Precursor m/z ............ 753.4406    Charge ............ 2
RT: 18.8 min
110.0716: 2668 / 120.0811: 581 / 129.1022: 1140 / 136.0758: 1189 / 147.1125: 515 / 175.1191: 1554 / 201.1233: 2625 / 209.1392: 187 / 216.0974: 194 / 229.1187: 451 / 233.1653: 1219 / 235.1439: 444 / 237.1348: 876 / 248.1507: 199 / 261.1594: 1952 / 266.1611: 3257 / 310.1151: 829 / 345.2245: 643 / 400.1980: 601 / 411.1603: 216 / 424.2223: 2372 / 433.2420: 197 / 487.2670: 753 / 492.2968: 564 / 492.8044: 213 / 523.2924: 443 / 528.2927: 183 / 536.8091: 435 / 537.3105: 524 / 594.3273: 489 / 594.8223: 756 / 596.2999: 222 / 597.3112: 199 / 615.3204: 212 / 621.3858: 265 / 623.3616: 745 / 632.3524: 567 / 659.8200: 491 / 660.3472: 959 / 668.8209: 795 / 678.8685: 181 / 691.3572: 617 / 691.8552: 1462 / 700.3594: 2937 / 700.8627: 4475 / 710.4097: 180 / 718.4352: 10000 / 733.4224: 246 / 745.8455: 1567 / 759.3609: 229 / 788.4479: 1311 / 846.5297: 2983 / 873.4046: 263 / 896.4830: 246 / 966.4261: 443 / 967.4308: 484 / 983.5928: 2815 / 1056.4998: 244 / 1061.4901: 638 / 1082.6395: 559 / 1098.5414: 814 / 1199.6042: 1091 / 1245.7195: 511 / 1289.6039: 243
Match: FIYVHKPPVHIR (99%)
Molecular formula: C74H112N20O14
Matched intensity: 57%
Protein: FACT complex subunit SSRP1 (SSRP1, Q08945)
Residues: 359-370
Observed mass: 1504.867 Da
Order not fixed by the main ion series: F1-I2, P8-I11
Identified fragments: imm H 110.0716, imm F 120.0811, imm Y 136.0758, y1 175.1191, int(VH-CO) 209.1392, a2 233.1653, int(VH) 237.1348, b2 261.1594, int(HK) 266.1611, int(YVH) 400.1980, b3 424.2223, y8++ 492.2968, b4 523.2924, int(YVHK) 528.2927, y5 621.3858, y10++ 623.3616, a5 632.3524, b5 660.3472, y6 718.4352, b6 788.4479, y7 846.5297, y8 983.5928, y9 1082.6395, y10 1245.7195

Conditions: The sample was sourced from Homo sapiens. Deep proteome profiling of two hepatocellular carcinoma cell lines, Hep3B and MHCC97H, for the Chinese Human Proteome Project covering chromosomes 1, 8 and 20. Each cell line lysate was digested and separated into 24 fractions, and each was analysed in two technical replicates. The sample: run type: fraction series; strain: Hep3B; material: cells; health: hepatocellular carcinoma; method: Q Exactive, data-dependent LC-MS/MS; fraction: fraction 20. Fragmentation technique: HCD.